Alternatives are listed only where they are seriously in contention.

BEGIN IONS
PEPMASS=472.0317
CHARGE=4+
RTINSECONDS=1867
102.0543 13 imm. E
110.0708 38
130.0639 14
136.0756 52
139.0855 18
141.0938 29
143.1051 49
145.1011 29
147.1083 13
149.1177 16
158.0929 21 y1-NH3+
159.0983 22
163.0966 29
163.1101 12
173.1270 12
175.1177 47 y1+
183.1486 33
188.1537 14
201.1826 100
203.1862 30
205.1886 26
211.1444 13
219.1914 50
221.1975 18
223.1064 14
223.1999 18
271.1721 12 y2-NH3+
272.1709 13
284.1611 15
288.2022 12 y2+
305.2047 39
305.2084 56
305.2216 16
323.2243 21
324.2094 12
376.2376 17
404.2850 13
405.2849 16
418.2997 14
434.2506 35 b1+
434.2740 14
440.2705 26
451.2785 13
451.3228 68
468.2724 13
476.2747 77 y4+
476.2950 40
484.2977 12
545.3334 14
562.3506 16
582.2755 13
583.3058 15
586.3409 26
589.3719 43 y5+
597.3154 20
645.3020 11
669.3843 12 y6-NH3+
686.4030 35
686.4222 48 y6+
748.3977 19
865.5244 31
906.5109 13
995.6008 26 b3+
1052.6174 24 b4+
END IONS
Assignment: [+304.2054]-EK[+304.2054]EGFPITSLR [0.90]
Error: +2.5 ppm
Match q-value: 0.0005
Protein's organism: Felis catus
Neutral mass: 1884.098 Da

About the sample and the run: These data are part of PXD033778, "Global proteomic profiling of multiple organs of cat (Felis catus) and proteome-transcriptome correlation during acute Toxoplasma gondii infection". Sample source (organism): Felis catus. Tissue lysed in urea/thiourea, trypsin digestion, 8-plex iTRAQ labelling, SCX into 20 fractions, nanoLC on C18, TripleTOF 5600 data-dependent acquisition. Enzyme used for proteolysis: trypsin. Measurements were performed with TripleTOF 5600 as the instrument.